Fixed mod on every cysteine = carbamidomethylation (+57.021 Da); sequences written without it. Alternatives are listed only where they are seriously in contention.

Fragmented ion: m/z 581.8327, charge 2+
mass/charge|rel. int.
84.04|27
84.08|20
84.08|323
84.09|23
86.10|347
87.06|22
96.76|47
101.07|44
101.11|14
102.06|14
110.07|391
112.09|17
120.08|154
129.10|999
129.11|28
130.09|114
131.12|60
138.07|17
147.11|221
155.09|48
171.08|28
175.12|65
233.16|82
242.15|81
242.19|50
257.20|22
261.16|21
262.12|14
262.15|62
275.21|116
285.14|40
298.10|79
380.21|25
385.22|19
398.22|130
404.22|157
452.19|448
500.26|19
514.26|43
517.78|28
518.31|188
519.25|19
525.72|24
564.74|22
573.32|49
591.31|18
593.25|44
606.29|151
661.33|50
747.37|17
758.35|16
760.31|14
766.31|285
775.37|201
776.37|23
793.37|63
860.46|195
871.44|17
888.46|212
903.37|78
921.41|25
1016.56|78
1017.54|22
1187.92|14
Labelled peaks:
147.11 y1
275.21 y2
385.22 b3
514.26 b4
661.33 b5
775.37 b6
888.46 b7
1016.56 b8
129.10 y1-18
130.09 y1-17
257.20 y2-18
758.35 b6-17
129.11 a1
860.46 a7
573.32 parent-17^2+
84.04 imm E-18
84.08 imm K-17
86.10 imm L/I
87.06 imm N
101.11 imm K
102.06 imm E
112.09 imm R-17
120.08 imm F
ID: RVEEFNLKK - secure, 99%
Error: +0.2 ppm | Explained intensity: 52% | Protein: Isocitrate dehydrogenase [NADP] (TRIADDRAFT_35221, B3RKG9) | Stretches of unproven order: R1-E3

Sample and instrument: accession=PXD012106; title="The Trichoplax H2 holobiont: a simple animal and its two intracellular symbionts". Organism: Trichoplax sp. H2. Conditions of this sample: material: whole animals. The digestion used trypsin. MS/MS on Q Exactive, fragmentation by HCD.